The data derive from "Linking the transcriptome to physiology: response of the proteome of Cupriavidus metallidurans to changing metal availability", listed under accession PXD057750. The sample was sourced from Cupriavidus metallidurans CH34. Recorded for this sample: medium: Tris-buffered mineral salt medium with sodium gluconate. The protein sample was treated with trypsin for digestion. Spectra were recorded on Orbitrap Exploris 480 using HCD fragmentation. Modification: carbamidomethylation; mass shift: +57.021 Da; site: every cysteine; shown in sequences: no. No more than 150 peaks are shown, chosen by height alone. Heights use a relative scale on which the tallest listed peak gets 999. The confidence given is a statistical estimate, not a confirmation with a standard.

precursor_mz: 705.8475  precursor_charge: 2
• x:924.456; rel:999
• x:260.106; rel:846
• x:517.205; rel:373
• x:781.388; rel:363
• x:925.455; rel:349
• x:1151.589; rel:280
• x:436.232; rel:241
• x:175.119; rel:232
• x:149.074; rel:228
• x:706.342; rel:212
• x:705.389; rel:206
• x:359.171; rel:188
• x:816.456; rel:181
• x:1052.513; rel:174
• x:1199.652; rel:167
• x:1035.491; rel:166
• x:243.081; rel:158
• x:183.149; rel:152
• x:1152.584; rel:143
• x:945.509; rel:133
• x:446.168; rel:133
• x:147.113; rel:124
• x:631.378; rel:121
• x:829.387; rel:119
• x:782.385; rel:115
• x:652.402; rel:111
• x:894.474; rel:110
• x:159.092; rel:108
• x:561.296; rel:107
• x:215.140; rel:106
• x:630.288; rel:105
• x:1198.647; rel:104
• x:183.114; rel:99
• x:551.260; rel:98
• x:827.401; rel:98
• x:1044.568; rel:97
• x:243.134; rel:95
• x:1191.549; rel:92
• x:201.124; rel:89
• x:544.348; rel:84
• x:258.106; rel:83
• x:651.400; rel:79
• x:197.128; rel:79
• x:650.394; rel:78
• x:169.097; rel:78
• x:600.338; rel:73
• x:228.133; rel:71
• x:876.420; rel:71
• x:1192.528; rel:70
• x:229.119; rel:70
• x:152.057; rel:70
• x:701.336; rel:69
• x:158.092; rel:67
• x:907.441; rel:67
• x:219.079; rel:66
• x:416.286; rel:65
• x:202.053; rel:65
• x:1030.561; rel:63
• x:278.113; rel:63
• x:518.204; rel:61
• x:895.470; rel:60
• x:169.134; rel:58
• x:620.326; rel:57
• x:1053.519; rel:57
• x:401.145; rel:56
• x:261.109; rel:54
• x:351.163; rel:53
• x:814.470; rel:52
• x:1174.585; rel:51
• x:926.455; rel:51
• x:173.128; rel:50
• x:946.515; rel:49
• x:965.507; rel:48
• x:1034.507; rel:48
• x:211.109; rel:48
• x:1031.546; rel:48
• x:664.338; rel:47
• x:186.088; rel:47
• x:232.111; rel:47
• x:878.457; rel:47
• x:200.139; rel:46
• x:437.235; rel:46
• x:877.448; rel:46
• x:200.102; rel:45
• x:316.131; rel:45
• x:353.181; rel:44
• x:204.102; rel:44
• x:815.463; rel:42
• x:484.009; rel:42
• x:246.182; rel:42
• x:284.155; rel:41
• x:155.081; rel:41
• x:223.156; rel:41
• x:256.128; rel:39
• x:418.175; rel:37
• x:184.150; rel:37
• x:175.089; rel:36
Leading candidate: MQVQPYLDFGGR
P(correct): 0.99
Molecular formula: C63H95N17O18S; Protein match: 3-demethylubiquinone-9 3-methyltransferase (ubiG, Q1LEU4); Protein positions: 10-21; Taxon: Cupriavidus metallidurans; Neutral mass: 1409.680 Da; Termini: one end was not made by the enzyme; Order taken from the database: M1-Q2, F9-G11
What each peak is: 158.092 is y1-NH3 | 175.119 is y1 | 232.111 is a2 | 243.081 is b2-NH3 | 260.106 is b2 | 261.109 is b2 13C | 359.171 is b3 | 436.232 is y4 | 437.235 is y4 13C | 551.260 is y5 | 664.338 is y6 | 827.401 is y7 | 907.441 is y8-NH3 | 924.456 is y8 | 925.455 is y8 13C | 926.455 is y8 13C2 | 1034.507 is y9-H2O | 1035.491 is y9-NH3 | 1052.513 is y9 | 1053.519 is y9 13C | 1151.589 is y10 | 1152.584 is y10 13C